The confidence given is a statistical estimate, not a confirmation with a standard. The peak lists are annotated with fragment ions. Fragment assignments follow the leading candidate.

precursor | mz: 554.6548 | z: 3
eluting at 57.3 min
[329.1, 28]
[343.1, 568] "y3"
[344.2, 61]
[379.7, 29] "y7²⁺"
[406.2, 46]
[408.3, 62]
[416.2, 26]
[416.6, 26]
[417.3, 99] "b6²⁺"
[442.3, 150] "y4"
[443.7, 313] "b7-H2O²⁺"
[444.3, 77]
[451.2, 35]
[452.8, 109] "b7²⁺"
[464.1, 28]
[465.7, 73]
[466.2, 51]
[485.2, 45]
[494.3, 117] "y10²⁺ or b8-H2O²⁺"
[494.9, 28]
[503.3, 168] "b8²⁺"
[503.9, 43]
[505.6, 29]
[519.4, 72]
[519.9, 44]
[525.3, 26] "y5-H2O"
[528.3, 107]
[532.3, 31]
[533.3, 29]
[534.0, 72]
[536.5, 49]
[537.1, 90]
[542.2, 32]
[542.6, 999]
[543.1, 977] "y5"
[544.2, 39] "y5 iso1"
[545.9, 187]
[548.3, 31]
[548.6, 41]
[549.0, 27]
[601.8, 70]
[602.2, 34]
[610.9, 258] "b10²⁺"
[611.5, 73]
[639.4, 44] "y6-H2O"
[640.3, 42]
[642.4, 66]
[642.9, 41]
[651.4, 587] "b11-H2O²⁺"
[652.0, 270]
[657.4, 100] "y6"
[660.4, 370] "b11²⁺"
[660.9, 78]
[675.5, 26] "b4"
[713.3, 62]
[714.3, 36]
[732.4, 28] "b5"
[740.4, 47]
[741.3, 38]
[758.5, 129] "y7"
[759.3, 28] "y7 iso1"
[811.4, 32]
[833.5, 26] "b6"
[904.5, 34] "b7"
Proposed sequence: [TMTpro]-VLSAGTATNTVPAR
Probability correct: 0.99
PTMs: a TMTpro tag on the N-terminus
Monoisotopic mass: 1660.9433 Da
Explained intensity: 56%
Backbone bonds with an ion: 8 of 13
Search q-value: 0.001
Protein's organism: Streptomyces formicae
Observed mass: 1660.943 Da

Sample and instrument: Taxonomy: Streptomyces formicae. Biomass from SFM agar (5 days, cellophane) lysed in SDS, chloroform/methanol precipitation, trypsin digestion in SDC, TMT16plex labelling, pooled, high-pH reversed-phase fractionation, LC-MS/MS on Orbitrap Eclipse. Sample details: material: whole-cell biomass; medium: SFM agar; time: 5 days growth. The digestion used trypsin. The instrument in this experiment was Orbitrap Eclipse; ions were fragmented by CID. MS2 resolution: low (0.5 m/z tolerance).